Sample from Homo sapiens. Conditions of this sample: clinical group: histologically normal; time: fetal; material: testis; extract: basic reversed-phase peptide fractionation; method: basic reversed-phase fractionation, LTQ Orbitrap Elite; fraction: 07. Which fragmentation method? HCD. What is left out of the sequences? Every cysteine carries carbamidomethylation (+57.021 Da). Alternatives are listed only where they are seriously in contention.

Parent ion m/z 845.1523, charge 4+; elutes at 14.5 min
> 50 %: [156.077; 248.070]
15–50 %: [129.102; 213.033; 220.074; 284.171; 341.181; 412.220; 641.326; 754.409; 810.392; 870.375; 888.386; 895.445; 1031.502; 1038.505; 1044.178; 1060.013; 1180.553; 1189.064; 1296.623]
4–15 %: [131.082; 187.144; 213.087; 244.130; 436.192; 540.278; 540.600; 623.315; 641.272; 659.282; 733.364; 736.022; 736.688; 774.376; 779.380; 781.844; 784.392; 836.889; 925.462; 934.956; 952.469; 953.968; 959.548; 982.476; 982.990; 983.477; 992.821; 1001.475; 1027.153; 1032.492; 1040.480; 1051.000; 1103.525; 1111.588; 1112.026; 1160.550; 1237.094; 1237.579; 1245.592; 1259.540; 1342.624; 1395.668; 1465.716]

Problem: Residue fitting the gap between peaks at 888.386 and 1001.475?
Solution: Spacing 113.089 -> leucine or isoleucine (L/I), residue mass 113.084.

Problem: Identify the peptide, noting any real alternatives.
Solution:
#1 SCPDKAQTIGNSGSANGIHQQDKAQKQEDKH [0.99]

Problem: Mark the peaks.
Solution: y1 = 156.08; internal PD = 213.09; a2 = 220.07; internal DK = 244.13; b2 = 248.07; y2 = 284.17; internal PDK = 341.18; internal PDKA = 412.22; internal PDKAQ = 540.28; y13^3+ = 540.60; b6-18 = 641.27; internal PDKAQT = 641.33; b6 = 659.28; y20^3+ = 736.02; y6 = 784.39; y13^2+ = 810.39; b8-18 = 870.38; b8 = 888.39; y15^2+ = 895.45; y16^2+ = 952.47; y8 = 983.48; b9 = 1001.48; y18^2+ = 1031.50; b10-18 = 1040.48; y29^3+ = 1044.18; y19-18^2+ = 1051.00; y19^2+ = 1060.01; y20^2+ = 1103.53; y9 = 1111.59; y21^2+ = 1160.55; y22-17^2+ = 1180.55; y22^2+ = 1189.06; y23-17^2+ = 1237.09; y23^2+ = 1245.59; y26^2+ = 1395.67; y12-17 = 1465.72

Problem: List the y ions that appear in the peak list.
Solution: y1, y2, y6, y8, y9, y13, y15, y16, y18, y19, y20, y21, y22, y23, y26 and y29.

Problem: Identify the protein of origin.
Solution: CAP-Gly domain-containing linker protein 2 (CLIP2, Q9UDT6), residues 1016 to 1046.

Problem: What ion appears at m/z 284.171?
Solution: The annotation at m/z 284.171 is y2, which stands for the last 2 residues (KH), charge 1+.